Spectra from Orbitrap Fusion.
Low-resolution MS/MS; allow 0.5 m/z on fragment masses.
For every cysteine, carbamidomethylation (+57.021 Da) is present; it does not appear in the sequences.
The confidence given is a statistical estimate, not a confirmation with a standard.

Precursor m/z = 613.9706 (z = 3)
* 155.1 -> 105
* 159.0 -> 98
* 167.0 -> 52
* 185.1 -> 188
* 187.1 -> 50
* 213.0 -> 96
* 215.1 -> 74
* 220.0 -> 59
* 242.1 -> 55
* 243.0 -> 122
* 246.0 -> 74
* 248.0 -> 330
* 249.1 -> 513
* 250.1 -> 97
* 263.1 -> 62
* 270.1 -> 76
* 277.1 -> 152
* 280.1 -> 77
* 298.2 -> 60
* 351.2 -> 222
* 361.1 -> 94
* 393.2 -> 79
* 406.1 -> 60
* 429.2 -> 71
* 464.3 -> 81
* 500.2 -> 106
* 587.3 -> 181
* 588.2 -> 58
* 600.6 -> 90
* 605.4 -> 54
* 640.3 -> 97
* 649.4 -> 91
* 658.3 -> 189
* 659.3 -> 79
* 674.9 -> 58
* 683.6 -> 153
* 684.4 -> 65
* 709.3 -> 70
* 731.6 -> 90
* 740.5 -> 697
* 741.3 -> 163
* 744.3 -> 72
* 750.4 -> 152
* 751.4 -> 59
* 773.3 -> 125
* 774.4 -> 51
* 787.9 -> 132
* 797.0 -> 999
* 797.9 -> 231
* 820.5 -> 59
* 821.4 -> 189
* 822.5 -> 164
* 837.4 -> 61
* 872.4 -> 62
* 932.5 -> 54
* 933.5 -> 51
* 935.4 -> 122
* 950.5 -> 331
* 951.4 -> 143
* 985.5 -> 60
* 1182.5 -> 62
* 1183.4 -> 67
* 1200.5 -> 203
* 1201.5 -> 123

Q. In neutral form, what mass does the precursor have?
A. The m/z less the proton mass (1.00728), all multiplied by 3, is 1838.890 Da.

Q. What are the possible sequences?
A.
#1 SCILR[+10.0083]PGGSEDASAMLR[+10.0083] [99%]

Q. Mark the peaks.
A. y15 2+ = 797.0, y14 2+ = 740.5, b2 = 248.0, y12 = 1200.5, y6 = 658.3, y1 = 185.1, y5 = 587.3, y13 2+ = 683.6, y15-H2O 2+ = 787.9, y7 = 773.3, y12 isotope = 1201.5, y4 = 500.2, b5 = 640.3, b3 = 361.1, y12 2+ = 600.6, y14-H2O 2+ = 731.6, y6 isotope = 659.3, y2-H2O = 280.1, y3 2+ = 215.1, y3 = 429.2, b11 = 1182.5, y2 = 298.2, a2 = 220.0, y5 isotope = 588.2, y13-H2O 2+ = 674.9, y1-H2O = 167.0, y7 isotope = 774.4